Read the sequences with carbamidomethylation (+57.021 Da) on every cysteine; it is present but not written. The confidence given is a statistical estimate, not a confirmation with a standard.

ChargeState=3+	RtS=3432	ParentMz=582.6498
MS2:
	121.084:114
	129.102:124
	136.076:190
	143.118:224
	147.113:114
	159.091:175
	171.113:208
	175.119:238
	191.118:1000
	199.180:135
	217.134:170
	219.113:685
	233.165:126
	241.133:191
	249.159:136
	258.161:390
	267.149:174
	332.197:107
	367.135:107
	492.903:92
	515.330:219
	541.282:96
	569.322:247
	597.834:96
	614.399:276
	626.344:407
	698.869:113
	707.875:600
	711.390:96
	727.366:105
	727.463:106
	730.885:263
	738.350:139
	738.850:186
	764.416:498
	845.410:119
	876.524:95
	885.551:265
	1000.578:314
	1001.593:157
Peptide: AFLYGGHDGTIVNLLR
Probability: 99%
Modified residues: none
Chemical formula: C80H124N22O22
Bonds covered: 10 of 15
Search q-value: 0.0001
Neutral mass: 1744.928 Da
Residues whose order the peaks leave open: A1-F2, G9-I11, N13-L15
Labelled peaks: 136.076 imm. Y | 175.119 y1 | 191.118 a2 | 219.113 b2 | 332.197 b3 | 367.135 internal GGHD | 515.330 y4 | 569.322 y10(2+) | 597.834 y11(2+) | 614.399 y5 | 626.344 y12(2+) | 698.869 y13-H2O(2+) | 707.875 y13(2+) | 764.416 y14(2+) | 885.551 y8 | 1000.578 y9

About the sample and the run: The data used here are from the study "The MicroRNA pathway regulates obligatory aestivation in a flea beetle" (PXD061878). The sample was prepared from Psylliodes chrysocephalus. Sample details: material: whole body, adult females (pool of 4). The protease used was trypsin. Instrument: Q Exactive, HCD.